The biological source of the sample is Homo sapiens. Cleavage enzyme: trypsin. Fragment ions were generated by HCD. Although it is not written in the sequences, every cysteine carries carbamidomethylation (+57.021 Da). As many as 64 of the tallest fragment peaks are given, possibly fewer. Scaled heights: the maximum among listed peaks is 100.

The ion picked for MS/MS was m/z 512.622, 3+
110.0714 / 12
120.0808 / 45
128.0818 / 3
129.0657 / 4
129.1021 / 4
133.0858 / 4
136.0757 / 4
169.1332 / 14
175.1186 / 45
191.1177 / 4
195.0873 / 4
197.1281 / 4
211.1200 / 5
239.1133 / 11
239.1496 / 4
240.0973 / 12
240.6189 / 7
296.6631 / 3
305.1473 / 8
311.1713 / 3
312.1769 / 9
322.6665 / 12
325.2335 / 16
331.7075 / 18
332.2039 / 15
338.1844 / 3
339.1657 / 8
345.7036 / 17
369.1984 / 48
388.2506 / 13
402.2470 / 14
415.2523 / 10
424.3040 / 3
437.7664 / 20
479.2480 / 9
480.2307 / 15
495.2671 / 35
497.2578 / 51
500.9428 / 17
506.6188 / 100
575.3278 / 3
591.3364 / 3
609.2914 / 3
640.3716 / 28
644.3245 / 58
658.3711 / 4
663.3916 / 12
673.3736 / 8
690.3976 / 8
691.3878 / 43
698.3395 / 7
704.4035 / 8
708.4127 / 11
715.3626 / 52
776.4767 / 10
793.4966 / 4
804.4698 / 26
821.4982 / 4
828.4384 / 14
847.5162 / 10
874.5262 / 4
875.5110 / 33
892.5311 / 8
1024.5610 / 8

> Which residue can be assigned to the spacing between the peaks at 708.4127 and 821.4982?
Gap: 113.0855 | Match: leucine or isoleucine (L/I) | Residue mass: 113.0841

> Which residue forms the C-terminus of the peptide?
Arginine, symbol R.

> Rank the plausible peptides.
QQVRPVIAFQGHR
ID confidence: 99%

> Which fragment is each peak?
imm(H) at 110.0714, imm(F) at 120.0808, internal PV-CO at 169.1332, y1 at 175.1186, internal GH at 195.0873, internal PV at 197.1281, b2-H2O at 239.1133, b2-NH3 at 240.0973, y4-NH3 2+ at 240.6189, b5-NH3 2+ at 296.6631, y2 at 312.1769, y5 2+ at 322.6665, b3-H2O at 338.1844, b3-NH3 at 339.1657, b6-H2O 2+ at 345.7036, y3 at 369.1984, b7-H2O 2+ at 402.2470, b8-H2O 2+ at 437.7664, y4-H2O at 479.2480, y4-NH3 at 480.2307, b4-NH3 at 495.2671, y4 at 497.2578, parent-H2O 3+ at 506.6188, b10-H2O 2+ at 575.3278, b5-H2O at 591.3364, y11 2+ at 640.3716, y5 at 644.3245, b6-H2O at 690.3976, b6-NH3 at 691.3878, y6-NH3 at 698.3395, y12 2+ at 704.4035, b6 at 708.4127, y6 at 715.3626, a7 at 793.4966, b7-NH3 at 804.4698, b7 at 821.4982, y7 at 828.4384, b8-H2O at 874.5262, b8-NH3 at 875.5110, b8 at 892.5311, y9 at 1024.5610

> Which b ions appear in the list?
b6, b7 and b8.

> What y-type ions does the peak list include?
y1, y2, y3, y4, y5, y6, y7, y9, y11 and y12.